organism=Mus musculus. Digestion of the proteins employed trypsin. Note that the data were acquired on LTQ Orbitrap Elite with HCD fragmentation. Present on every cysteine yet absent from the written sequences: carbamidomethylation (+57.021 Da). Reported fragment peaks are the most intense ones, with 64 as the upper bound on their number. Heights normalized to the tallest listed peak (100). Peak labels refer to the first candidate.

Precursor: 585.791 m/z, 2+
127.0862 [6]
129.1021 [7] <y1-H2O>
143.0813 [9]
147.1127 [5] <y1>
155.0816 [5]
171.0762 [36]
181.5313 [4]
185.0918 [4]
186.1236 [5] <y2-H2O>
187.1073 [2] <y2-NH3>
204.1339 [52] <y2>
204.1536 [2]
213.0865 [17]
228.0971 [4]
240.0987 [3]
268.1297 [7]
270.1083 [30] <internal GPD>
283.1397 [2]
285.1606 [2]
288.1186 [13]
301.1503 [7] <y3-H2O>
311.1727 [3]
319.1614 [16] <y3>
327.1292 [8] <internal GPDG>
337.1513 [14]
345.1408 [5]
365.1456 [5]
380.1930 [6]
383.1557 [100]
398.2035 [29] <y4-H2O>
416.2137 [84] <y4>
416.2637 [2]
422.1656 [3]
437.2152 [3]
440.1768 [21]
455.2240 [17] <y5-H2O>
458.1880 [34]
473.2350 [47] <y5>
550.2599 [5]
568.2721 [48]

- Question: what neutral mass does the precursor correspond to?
  The expression (m/z − 1.00728) × 2 evaluates to 1169.567 Da.

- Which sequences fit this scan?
  ESDPIRGPDGK
Confidence: strong, 95%

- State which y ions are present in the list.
  y1, y2, y3, y4 and y5.

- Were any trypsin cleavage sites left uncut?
  After R6; 1 in total.

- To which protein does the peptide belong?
  Serine peptidase inhibitor, Kazal type 5 (Spink5, Q148R4), residues 244 to 254.